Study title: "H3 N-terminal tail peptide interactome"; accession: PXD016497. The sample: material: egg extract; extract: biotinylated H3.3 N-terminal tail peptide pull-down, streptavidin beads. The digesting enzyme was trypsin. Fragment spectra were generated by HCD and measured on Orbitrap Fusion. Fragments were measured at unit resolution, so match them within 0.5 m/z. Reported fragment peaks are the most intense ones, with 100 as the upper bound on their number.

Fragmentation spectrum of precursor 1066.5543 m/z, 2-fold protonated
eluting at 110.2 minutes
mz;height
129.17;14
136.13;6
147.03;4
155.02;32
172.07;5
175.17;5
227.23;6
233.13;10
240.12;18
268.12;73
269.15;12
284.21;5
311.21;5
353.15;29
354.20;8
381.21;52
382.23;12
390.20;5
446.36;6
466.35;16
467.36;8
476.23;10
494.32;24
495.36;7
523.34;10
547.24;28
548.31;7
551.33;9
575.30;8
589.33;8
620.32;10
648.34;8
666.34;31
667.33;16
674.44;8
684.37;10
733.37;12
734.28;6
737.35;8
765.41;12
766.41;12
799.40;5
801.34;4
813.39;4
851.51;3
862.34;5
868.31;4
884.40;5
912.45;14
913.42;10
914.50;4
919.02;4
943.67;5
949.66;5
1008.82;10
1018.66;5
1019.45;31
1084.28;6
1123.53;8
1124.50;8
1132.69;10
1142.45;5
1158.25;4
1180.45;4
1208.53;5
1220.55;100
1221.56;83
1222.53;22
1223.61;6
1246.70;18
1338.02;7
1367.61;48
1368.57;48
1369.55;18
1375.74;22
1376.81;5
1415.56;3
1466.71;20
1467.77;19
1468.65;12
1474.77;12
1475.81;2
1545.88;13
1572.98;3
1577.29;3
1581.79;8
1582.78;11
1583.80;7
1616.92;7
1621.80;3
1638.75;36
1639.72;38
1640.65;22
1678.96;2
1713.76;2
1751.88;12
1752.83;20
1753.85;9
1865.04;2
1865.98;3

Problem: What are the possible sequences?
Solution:
1. PGILLGDVFPNFEADTTIGR (prob. 99%)

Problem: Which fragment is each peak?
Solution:
ion	m/z
y1	175.17
y4	446.36
y5	547.24
y7	733.37
y8	862.34
y11	1220.55
y12	1367.61
y12^2+	684.37
y13	1466.71
y14	1581.79
y15	1638.75
y16	1751.88
y17	1865.04
b2	155.02
b3	268.12
b4	381.21
b5	494.32
b6	551.33
b7	666.34
b8	765.41
b9	912.45
y15-NH3	1621.80
b5-H2O	476.23
b7-H2O	648.34
a3	240.12
a4	353.15
a5	466.35
a6	523.34
a8	737.35
a9	884.40
b4 isotope	382.23
b5 isotope	495.36
y5 isotope	548.31
b7 isotope	667.33
y7 isotope	734.28
b9 isotope	913.42
y11 isotope	1221.56
y12 isotope	1368.57
y13 isotope	1467.77
y15 isotope	1639.72

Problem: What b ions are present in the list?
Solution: b2, b3, b4, b5, b6, b7, b8 and b9.

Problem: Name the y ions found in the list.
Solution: y1, y4, y5, y7, y8, y11, y12, y13, y14, y15, y16 and y17.

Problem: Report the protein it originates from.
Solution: Peroxiredoxin-6 (prdx6.S, Q7SYQ4), residues 2 to 21.

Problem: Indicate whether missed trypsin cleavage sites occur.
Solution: Missed sites: 0.